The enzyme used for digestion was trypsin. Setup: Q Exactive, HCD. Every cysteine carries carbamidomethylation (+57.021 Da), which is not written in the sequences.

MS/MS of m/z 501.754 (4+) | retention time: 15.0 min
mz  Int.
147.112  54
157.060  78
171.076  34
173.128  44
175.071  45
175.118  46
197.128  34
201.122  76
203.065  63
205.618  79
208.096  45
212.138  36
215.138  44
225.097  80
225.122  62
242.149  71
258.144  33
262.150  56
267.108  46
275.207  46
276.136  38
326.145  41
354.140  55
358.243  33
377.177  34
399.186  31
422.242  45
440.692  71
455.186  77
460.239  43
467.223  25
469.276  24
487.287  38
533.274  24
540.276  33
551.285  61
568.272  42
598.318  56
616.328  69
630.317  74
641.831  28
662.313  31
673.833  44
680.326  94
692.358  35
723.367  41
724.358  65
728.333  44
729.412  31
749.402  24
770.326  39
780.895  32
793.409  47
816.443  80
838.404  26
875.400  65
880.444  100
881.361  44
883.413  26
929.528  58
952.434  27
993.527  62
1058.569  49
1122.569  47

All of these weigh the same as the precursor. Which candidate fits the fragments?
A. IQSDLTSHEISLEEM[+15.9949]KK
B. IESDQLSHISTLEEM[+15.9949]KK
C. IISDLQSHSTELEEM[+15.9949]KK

Answer: A
Per candidate, the matched b and y ions number 15 for A, 7 for B and 6 for C.

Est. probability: 99%
Fragment matches: {"880.444": "y7+", "680.326": "y5+", "816.443": "y7-CH4SO+", "455.186": "int TSHE", "630.317": "y10++", "242.149": "b2+", "616.328": "y5-CH4SO+", "724.358": "y12++", "225.122": "b2-NH3+", "993.527": "y8+", "551.285": "y4+", "929.528": "y8-CH4SO+", "598.318": "y10-CH4SO++", "354.140": "int SHE", "147.112": "y1+", "1058.569": "y9-CH4SO+", "793.409": "y6+", "1122.569": "y9+", "275.207": "y2+", "422.242": "y3+", "673.833": "y11++", "326.145": "int TSH", "487.287": "y4-CH4SO+", "692.358": "y12-CH4SO++", "358.243": "y3-CH4SO+", "780.895": "y13++", "662.313": "y5-H2O+", "729.412": "y6-CH4SO+", "641.831": "y11-CH4SO++", "838.404": "y14++", "467.223": "int SHEI", "533.274": "y4-H2O+"}